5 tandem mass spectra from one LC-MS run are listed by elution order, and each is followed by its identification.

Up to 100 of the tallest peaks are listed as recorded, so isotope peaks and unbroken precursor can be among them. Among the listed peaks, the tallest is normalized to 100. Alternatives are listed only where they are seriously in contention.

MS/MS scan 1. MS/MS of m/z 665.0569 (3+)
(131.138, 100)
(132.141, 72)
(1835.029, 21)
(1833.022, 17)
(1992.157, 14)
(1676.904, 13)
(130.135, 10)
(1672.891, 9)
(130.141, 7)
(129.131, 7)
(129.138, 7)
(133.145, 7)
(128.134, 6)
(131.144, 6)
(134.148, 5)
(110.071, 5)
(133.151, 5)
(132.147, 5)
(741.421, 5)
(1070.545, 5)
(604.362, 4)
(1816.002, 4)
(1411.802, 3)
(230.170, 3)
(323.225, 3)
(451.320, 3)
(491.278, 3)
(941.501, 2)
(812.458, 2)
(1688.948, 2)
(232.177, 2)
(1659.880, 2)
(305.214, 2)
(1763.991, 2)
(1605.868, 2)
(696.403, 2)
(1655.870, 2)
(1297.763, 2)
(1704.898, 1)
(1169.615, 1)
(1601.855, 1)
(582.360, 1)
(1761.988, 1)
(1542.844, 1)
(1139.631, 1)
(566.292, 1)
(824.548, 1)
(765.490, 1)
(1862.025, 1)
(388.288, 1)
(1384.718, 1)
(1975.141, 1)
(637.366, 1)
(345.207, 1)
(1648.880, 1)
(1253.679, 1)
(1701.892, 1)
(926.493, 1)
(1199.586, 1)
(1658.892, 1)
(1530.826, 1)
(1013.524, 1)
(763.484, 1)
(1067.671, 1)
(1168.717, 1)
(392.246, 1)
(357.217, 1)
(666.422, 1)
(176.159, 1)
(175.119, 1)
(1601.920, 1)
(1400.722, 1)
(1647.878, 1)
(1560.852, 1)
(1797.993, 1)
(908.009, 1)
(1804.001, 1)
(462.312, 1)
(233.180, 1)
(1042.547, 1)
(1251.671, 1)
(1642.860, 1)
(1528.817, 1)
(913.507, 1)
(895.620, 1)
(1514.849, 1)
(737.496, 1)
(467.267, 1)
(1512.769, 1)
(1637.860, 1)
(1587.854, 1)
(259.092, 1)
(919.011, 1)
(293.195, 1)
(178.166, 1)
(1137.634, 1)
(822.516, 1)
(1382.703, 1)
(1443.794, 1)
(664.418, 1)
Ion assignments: tag reporter (131.138), tag reporter (132.141), tag reporter (130.135), tag reporter (130.141), tag reporter (129.131), tag reporter (129.138), tag reporter (133.145), tag reporter (128.134), tag reporter (131.144), tag reporter (134.148), tag reporter (133.151), tag reporter (132.147), y7 (1070.545), b8 (1411.802), y1 (451.320), cleaved tag (305.214), y3 (696.403), b7 (1297.763), y8 (1169.615), y2 (582.360), b9 (1542.844), b2 (824.548), y5 (926.493), y6 (1013.524), b5 (1067.671), b6 (1168.717), b1 (392.246), y9 (1601.920), b3++ (462.312), a3 (895.620), a9 (1514.849)
First choice: (tmtpro)-SK(tmtpro)VGSTENMK(tmtpro), probability 90%
Explained intensity: 63%

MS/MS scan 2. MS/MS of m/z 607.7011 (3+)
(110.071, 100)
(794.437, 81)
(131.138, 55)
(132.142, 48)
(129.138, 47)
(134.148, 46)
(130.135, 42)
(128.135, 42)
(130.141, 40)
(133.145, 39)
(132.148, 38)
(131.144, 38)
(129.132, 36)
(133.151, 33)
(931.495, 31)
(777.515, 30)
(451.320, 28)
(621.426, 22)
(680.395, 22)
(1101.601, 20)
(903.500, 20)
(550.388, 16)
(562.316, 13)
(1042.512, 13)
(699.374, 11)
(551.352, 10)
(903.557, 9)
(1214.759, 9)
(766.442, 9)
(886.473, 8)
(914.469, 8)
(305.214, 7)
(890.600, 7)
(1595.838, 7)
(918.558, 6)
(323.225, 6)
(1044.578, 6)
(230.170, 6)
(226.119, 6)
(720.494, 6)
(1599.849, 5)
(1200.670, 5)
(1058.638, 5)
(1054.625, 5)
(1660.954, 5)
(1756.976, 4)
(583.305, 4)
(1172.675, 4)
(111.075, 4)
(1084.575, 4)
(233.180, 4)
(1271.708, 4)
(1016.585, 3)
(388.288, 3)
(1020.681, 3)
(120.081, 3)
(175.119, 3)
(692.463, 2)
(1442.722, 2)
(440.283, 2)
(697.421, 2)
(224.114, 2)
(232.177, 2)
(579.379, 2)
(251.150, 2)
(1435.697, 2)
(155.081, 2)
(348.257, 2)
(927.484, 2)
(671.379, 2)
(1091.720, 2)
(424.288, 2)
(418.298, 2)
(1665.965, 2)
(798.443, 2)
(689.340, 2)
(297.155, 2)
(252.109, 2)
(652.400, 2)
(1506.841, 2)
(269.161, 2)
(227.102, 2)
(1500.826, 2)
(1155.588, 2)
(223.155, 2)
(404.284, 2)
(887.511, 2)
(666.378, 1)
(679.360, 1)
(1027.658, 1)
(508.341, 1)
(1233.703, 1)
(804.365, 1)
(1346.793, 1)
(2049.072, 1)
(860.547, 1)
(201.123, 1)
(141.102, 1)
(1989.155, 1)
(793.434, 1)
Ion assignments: immonium H (110.071), b4 (794.437), tag reporter (131.138), tag reporter (132.142), tag reporter (129.138), tag reporter (134.148), tag reporter (130.135), tag reporter (128.135), tag reporter (130.141), tag reporter (133.145), tag reporter (132.148), tag reporter (131.144), tag reporter (129.132), tag reporter (133.151), b5 (931.495), y5 (777.515), y1 (451.320), y3 (621.426), b3 (680.395), b7 (1101.601), a5 (903.500), y2 (550.388), b2 (551.352), a4 (766.442), b5-NH3 (914.469), cleaved tag (305.214), y6 (890.600), b6 (1044.578), y4 (720.494), b8 (1200.670), a8 (1172.675), immonium H M+1 (111.075), b7-NH3 (1084.575), b9 (1271.708), a6 (1016.585), immonium F (120.081), internal NH-CO (224.114), internal HL (251.150), a1 (424.288), internal NH (252.109), a3 (652.400), internal HL-CO (223.155), y7 (1027.658)
First choice: (tmtpro)-FVENHLGVAVK(tmtpro), probability 99%
Explained intensity: 83%

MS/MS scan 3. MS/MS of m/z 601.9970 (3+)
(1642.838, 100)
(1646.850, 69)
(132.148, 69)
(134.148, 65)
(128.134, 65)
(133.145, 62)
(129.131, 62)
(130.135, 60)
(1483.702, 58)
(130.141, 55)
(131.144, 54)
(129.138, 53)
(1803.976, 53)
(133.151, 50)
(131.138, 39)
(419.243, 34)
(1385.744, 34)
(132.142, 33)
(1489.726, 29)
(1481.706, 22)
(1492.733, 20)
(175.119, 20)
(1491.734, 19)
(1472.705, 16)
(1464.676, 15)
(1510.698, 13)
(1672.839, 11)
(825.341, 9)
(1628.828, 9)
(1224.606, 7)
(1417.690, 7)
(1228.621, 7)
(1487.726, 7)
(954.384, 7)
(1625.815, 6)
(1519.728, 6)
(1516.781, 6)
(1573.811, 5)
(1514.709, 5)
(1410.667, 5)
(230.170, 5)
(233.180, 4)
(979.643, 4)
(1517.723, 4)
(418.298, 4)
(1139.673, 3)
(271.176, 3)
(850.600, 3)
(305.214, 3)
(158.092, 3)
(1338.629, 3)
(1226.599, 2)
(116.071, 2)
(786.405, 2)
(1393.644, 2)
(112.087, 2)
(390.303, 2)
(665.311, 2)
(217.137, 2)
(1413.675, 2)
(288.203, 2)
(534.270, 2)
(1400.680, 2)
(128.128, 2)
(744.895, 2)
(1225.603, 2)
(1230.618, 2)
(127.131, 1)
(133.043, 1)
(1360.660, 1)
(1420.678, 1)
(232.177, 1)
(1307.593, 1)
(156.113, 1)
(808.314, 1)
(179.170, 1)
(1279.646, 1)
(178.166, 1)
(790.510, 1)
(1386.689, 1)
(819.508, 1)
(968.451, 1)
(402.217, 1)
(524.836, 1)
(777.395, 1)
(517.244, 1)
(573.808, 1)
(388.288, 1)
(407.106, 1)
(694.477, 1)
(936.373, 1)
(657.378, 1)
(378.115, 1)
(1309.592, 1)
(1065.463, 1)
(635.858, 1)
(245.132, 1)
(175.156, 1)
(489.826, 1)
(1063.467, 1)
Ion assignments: tag reporter (132.148), tag reporter (134.148), tag reporter (128.134), tag reporter (133.145), tag reporter (129.131), tag reporter (130.135), tag reporter (130.141), tag reporter (131.144), tag reporter (129.138), parent (1803.976), tag reporter (133.151), tag reporter (131.138), y3 (419.243), b6 (1385.744), tag reporter (132.142), y1 (175.119), y6 (825.341), y7 (954.384), b7 (1516.781), b3 (979.643), b1 (418.298), b4 (1139.673), y2-NH3 (271.176), b2 (850.600), cleaved tag (305.214), y1-NH3 (158.092), immonium R-NH3 (112.087), a1 (390.303), y5 (665.311), y2 (288.203), y4 (534.270), tag reporter (128.128), tag reporter (127.131), immonium C(cam) (133.043), y6-NH3 (808.314), y8 (1386.689), y3-NH3 (402.217), y4-NH3 (517.244), internal C(cam)MD (407.106), y7-H2O (936.373), internal MDM (378.115), b5++ (635.858)
First choice: (tmtpro)-LK(tmtpro)EC(cam)MDMLR, probability 99%
Explained intensity: 64%

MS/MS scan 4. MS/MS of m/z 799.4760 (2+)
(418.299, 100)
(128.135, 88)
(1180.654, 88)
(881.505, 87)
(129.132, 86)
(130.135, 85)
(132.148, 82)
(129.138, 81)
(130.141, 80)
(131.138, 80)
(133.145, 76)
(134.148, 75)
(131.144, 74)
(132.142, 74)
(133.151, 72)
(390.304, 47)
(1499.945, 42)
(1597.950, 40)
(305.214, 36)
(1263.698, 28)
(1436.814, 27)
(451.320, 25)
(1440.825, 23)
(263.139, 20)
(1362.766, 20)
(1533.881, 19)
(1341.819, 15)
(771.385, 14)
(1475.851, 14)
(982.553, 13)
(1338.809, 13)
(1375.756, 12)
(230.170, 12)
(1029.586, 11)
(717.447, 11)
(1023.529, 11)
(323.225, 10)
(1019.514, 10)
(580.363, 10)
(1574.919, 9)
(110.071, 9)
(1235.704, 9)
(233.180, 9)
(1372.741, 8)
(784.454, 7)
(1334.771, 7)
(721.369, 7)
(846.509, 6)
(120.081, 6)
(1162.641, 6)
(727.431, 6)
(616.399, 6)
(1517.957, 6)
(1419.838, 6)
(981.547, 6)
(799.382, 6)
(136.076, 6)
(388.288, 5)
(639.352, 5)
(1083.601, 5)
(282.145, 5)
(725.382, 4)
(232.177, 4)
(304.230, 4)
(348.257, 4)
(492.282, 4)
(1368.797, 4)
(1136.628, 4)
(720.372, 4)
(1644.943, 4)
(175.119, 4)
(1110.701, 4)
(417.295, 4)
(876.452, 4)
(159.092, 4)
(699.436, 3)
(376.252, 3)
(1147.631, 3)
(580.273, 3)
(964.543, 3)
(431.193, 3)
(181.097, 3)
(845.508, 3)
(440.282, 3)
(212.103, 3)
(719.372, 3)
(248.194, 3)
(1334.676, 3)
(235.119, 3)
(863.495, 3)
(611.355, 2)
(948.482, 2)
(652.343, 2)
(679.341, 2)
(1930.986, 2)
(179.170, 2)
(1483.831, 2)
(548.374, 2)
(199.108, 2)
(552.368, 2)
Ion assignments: b1 (418.299), tag reporter (128.135), y8 (1180.654), y5 (881.505), tag reporter (129.132), tag reporter (130.135), tag reporter (132.148), tag reporter (129.138), tag reporter (130.141), tag reporter (131.138), tag reporter (133.145), tag reporter (134.148), tag reporter (131.144), tag reporter (132.142), tag reporter (133.151), a1 (390.304), parent (1597.950), cleaved tag (305.214), y1 (451.320), y6 (982.553), b4 (717.447), y2 (580.363), y4 (784.454), immonium F (120.081), y8-H2O (1162.641), y3 (727.431), b3 (616.399), y7 (1083.601), b4-H2O (699.436), b8 (1147.631), y6-H2O (964.543), internal PGFE (431.193), internal PT-H2O (181.097), y5-H2O (863.495), internal PT (199.108)
First choice: (tmtpro)-IPTTPGFEK(tmtpro), probability 99%
Explained intensity: 74%

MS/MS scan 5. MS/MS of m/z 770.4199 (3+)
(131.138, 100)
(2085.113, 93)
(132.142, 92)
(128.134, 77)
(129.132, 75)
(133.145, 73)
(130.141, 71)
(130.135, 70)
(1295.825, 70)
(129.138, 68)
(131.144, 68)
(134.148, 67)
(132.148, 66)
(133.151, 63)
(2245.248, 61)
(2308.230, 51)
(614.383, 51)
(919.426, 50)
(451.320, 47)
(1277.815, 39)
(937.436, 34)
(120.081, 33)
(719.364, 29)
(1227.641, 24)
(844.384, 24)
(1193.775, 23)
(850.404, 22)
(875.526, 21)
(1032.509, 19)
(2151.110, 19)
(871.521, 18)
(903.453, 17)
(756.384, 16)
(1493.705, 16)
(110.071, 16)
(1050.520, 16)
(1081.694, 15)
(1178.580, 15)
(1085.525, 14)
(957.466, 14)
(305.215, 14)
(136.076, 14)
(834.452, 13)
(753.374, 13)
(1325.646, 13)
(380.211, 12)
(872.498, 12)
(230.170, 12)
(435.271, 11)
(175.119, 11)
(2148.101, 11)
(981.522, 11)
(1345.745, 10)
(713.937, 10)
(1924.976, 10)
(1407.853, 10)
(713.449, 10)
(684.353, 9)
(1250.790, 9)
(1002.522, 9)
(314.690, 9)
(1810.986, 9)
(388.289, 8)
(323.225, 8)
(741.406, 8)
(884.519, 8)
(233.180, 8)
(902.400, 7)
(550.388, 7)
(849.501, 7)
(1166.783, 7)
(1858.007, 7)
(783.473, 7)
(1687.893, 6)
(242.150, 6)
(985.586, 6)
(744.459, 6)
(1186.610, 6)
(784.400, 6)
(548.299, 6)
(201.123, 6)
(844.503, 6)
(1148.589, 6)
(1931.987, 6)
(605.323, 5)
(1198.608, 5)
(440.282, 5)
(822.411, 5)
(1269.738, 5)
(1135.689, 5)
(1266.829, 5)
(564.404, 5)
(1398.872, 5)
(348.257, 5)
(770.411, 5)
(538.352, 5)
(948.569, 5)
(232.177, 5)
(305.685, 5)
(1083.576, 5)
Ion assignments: tag reporter (131.138), tag reporter (132.142), tag reporter (128.134), tag reporter (129.132), tag reporter (133.145), tag reporter (130.141), tag reporter (130.135), tag reporter (129.138), tag reporter (131.144), tag reporter (134.148), tag reporter (132.148), tag reporter (133.151), y2 (614.383), b7-H2O (919.426), y1 (451.320), b7 (937.436), immonium F (120.081), b5 (719.364), b6 (850.404), b8-H2O (1032.509), y5 (871.521), b8 (1050.520), b9 (1178.580), cleaved tag (305.215), immonium Y (136.076), b10 (1325.646), y3 (713.449), y12-NH3 (1687.893), b3 (548.299), b4 (605.323), a6 (822.411)
First choice: (tmtpro)-DAGGNMSIQFLGTVYK(tmtpro), probability 99%
Explained intensity: 58%
Probable second peptide in the scan: (tmtpro)-NSSYFVEWIPNNVK(tmtpro) (3+), giving y2 (550.388), b4 (756.384), y5 (875.526), b5 (903.453), b6 (1002.522)

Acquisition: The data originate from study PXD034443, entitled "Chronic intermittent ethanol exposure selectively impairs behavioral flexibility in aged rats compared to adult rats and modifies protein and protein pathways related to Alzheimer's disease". The origin of the sample is Rattus norvegicus. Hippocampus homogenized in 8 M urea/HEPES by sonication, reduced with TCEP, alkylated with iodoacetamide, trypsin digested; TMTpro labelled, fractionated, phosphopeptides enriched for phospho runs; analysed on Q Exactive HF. Sample details: material: hippocampus; time: aged (70 weeks old at start); tmt mix: ethanol gavage and water gavage rats; fraction: 11. Protease for the digest: trypsin. The instrument was Q Exactive HF.